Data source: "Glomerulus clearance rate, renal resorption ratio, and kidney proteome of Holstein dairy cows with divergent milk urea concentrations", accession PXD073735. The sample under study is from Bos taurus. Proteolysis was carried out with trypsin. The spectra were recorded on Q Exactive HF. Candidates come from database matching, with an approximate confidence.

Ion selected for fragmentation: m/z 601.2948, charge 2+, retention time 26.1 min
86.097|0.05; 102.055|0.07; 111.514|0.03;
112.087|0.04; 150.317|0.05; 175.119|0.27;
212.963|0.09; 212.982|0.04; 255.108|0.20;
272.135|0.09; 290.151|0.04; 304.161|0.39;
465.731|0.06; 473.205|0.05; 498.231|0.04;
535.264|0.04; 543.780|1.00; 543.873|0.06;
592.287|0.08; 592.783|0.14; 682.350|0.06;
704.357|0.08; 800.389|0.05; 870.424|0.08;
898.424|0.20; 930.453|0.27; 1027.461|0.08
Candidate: DRPEAISEER (high)
Mods: none
Formula: C48H80N16O20
Theoretical neutral mass: 1200.5735 Da
Precursor error: +1.3 ppm
Cleavages seen: 6 of 9
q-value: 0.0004
Protein: Small COPII coat GTPase SAR1B (SAR1B, Q3T0T7)
Taxon: Bos taurus
Precursor neutral mass: 1200.575 Da
Residues whose order the peaks leave open: P3-E4, A5-I6, S7-E8
Fragment ions:
| m/z | ion |
|---|---|
| 86.097 | Imm-L/I |
| 102.055 | Imm-E |
| 112.087 | Imm-R-17 |
| 175.119 | y1 |
| 255.108 | b2-17 |
| 272.135 | b2 |
| 304.161 | y2 |
| 465.731 | y8^2+ |
| 498.231 | b4 |
| 535.264 | y9-17^2+ |
| 543.780 | y9^2+ |
| 592.287 | precursor-18^2+ |
| 592.783 | precursor-17^2+ |
| 682.350 | b6 |
| 704.357 | y6 |
| 898.424 | b8 |
| 930.453 | y8 |
| 1027.461 | b9 |